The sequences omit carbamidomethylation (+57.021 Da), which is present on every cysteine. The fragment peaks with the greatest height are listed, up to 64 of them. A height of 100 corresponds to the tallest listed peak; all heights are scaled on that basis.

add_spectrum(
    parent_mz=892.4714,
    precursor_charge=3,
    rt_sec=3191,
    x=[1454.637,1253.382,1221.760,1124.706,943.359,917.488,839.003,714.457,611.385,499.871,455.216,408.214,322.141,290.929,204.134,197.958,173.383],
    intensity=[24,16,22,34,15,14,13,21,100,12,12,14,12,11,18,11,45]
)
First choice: FSGMTLYAEPLDEPPVTLVGQLIGK, 0.60
Observed mass: 2674.392 Da
Identified fragments: 204.134 -> y2 | 455.216 -> internal EPLD | 611.385 -> y12²⁺ | 714.457 -> y7 | 1124.706 -> y11 | 1221.760 -> y12 | 1454.637 -> b13

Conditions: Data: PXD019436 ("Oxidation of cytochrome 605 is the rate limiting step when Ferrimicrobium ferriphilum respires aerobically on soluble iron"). Sampled organism(s): Ferrimicrobium acidiphilum DSM 19497. The sample: strain: DSM 19497; material: cells. Enzymatic digestion was performed using trypsin. Data were collected with HCD fragmentation on Orbitrap Fusion.